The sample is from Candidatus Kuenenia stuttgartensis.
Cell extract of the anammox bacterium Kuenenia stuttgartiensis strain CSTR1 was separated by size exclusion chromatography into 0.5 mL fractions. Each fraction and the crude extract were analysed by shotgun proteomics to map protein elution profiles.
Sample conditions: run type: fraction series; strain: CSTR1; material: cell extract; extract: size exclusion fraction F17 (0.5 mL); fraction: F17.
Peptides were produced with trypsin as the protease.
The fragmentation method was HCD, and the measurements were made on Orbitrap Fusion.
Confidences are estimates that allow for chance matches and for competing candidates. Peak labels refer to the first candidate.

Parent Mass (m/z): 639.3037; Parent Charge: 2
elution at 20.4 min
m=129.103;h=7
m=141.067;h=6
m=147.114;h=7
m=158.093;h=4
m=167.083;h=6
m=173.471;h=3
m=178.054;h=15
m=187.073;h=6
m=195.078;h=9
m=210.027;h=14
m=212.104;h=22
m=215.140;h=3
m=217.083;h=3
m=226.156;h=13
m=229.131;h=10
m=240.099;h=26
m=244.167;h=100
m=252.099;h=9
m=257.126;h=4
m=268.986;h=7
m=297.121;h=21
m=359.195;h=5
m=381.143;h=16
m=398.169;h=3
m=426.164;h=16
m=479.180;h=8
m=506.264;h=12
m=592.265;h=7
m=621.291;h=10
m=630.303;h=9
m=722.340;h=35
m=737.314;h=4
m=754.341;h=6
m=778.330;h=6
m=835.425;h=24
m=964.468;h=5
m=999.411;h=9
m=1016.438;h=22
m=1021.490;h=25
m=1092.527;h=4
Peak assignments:
- 147.114: y1
- 244.167: y2
- 359.195: y3
- 506.264: y4
- 621.291: y5
- 722.340: y6
- 835.425: y7
- 964.468: y8
- 1021.490: y9
- 1092.527: y10
- 257.126: b2
- 129.103: y1-18
- 226.156: y2-18
- 240.099: b2-17
- 297.121: b3-17
- 426.164: b4-17
- 754.341: b7-18
- 1016.438: b9-18
- 158.093: a1
- 229.131: a2
- 630.303: prec-18^2+
- 187.073: internal-GE
- 215.140: internal-IT
- 217.083: internal-TD
- 479.180: internal-TDFD
Candidate peptides:
#1 [+57.0215]-QAGEITDFDPK | uncertain, 60%
Observed mass: 1276.593 Da